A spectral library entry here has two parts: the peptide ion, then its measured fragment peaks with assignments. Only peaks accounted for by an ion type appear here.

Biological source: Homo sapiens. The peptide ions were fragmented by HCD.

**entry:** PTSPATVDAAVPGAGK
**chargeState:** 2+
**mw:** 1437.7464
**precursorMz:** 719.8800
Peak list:
129.102; 6 (y1-H2O) / 169.096; 4 (internal PA) / 171.112; 10 (a2) /
181.097; 16 (b2-H2O) / 199.107; 8 (b2) / 204.134; 7 (y2) /
226.118; 5 (internal PGA) / 268.128; 28 (b3-H2O) / 283.138; 4 (internal PGAG) /
286.139; 11 (b3) / 332.192; 4 (y4) / 357.176; 6 (internal TSPA) /
429.244; 100 (y5) / 454.227; 4 (b5) / 484.238; 7 (internal PATVD) /
528.313; 9 (y6) / 537.264; 6 (b6-H2O) / 555.275; 6 (b6) /
568.311; 5 (y13-H2O^2+) / 577.313; 15 (y13^2+) / 611.819; 5 (y14-H2O^2+) /
620.829; 6 (y14^2+) / 636.331; 6 (b7-H2O) / 654.346; 6 (b7) /
670.386; 10 (y8) / 785.412; 22 (y9) / 884.480; 13 (y10) /
985.529; 17 (y11) / 1010.514; 5 (b11) / 1056.567; 7 (y12) /
1153.618; 27 (y13) / 1240.646; 10 (y14)
Posterior probability: 0.99

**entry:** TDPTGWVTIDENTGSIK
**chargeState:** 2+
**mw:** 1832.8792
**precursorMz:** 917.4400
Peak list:
129.102; 11 (y1-H2O) / 130.086; 8 (y1-NH3) / 147.113; 13 (y1) /
159.091; 10 (immonium W) / 171.113; 23 (internal PT-CO) / 181.097; 9 (internal PT-H2O) /
199.107; 32 (internal PT) / 201.123; 25 (internal VT) / 213.087; 6 (internal DP) /
217.081; 6 (b2) / 229.118; 27 (internal ID) / 238.118; 14 (internal PTG-H2O) /
244.107; 9 (internal GW) / 256.129; 19 (internal PTG) / 260.196; 6 (y2) /
345.155; 7 (internal TGW) / 347.228; 6 (y3) / 404.251; 8 (y4) /
442.209; 31 (internal PTGW) / 454.193; 6 (b5-H2O) / 472.202; 12 (b5) /
505.298; 8 (y5) / 541.276; 22 (internal PTGWV) / 619.343; 9 (y6) /
640.271; 6 (b6-H2O) / 658.277; 23 (b6) / 739.341; 6 (b7-H2O) /
748.383; 17 (y7) / 757.351; 16 (b7) / 809.410; 20 (y15^2+) /
863.410; 34 (y8) / 976.494; 25 (y9) / 1059.538; 7 (y10-H2O) /
1077.541; 100 (y10) / 1158.604; 8 (y11-H2O) / 1176.610; 62 (y11) /
1362.689; 17 (y12) / 1419.706; 24 (y13) / 1520.762; 7 (y14)
Posterior probability: 0.90

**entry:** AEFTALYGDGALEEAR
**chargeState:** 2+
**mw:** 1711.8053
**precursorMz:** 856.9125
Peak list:
120.081; 11 (immonium F) / 173.093; 8 (a2) / 175.119; 4 (y1) /
201.088; 18 (b2) / 221.129; 3 (internal FT-CO) / 231.113; 6 (internal FT-H2O) /
246.157; 10 (y2) / 249.124; 6 (internal FT) / 286.176; 5 (internal TAL) /
320.160; 4 (a3) / 348.157; 11 (b3) / 348.194; 2 (internal ALY) /
375.202; 8 (y3) / 431.192; 14 (b4-H2O) / 433.246; 1 (internal FTAL) /
449.201; 9 (b4) / 492.245; 2 (a5) / 502.231; 18 (b5-H2O) /
504.238; 9 (y4) / 520.241; 13 (b5) / 615.314; 10 (b6-H2O) /
617.330; 8 (y5) / 633.323; 11 (b6) / 688.365; 4 (y6) /
745.386; 35 (y7) / 796.389; 5 (b7) / 860.408; 18 (y8) /
917.434; 100 (y9) / 1062.486; 2 (y10-H2O) / 1080.498; 96 (y10) /
1193.584; 48 (y11) / 1264.620; 27 (y12) / 1365.671; 13 (y13)
Posterior probability: 0.99

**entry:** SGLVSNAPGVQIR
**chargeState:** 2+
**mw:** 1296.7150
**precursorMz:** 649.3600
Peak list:
145.060; 4 (b2) / 155.082; 2 (internal PG) / 159.113; 2 (internal VS-CO) /
175.119; 16 (y1) / 185.165; 7 (internal LV-CO) / 187.107; 7 (internal VS) /
202.081; 4 (internal SN) / 213.158; 3 (internal LV) / 230.150; 4 (a3) /
240.134; 3 (b3-H2O) / 258.144; 72 (b3) / 273.119; 4 (internal SNA) /
288.202; 4 (y2) / 301.150; 4 (internal VSN) / 329.217; 8 (a4) /
335.205; 5 (y6^2+) / 357.212; 7 (b4) / 372.187; 4 (internal VSNA) /
382.208; 4 (internal PGVQ) / 416.260; 8 (y3) / 444.243; 2 (b5) /
541.262; 2 (b6-NH3) / 572.350; 5 (y5) / 611.313; 2 (b7-H2O) /
612.297; 4 (b7-NH3) / 629.324; 6 (b7) / 652.377; 6 (y6-NH3) /
669.403; 100 (y6) / 740.440; 29 (y7) / 837.460; 3 (y8-NH3) /
854.483; 31 (y8) / 923.503; 4 (y9-H2O) / 924.491; 7 (y9-NH3) /
941.514; 85 (y9) / 1040.583; 17 (y10)
Posterior probability: 0.90

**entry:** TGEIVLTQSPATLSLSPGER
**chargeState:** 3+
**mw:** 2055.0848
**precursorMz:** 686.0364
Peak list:
101.071; 8 (immonium Q) / 102.055; 8 (immonium E) / 141.102; 5 (internal PA-CO) /
159.077; 18 (b2) / 169.097; 8 (internal PA) / 173.129; 12 (internal LS-CO) /
175.119; 21 (y1) / 185.092; 5 (internal SP) / 185.165; 10 (internal IV-CO) /
187.144; 19 (internal LT-CO) / 197.129; 6 (internal LT-H2O) / 201.124; 14 (internal LS) /
213.160; 9 (internal IV) / 215.139; 21 (internal LT) / 229.622; 6 (y4^2+) /
230.113; 11 (internal TQ) / 243.134; 12 (internal EI) / 252.135; 11 (internal PAT-H2O) /
270.145; 9 (internal PAT) / 288.119; 53 (b3) / 300.155; 7 (internal GEI) /
317.146; 7 (internal TQS) / 373.209; 11 (a4) / 401.203; 31 (b4) /
430.231; 5 (internal LTQS) / 441.209; 8 (y4-NH3) / 458.236; 49 (y4) /
472.277; 8 (a5) / 482.261; 6 (b5-H2O) / 500.272; 28 (b5) /
545.269; 82 (y5) / 555.303; 9 (y11-H2O^2+) / 564.310; 8 (y11^2+) /
613.356; 16 (b6) / 658.353; 50 (y6) / 714.406; 5 (b7) /
745.385; 100 (y7) / 824.453; 5 (b8-H2O) / 858.470; 27 (y8) /
911.483; 8 (b9-H2O) / 929.496; 12 (b9) / 959.517; 20 (y9) /
1030.555; 8 (y10) / 1109.598; 10 (y11-H2O) / 1127.608; 23 (y11) /
1180.622; 6 (b12-H2O) / 1214.638; 12 (y12)
Posterior probability: 0.99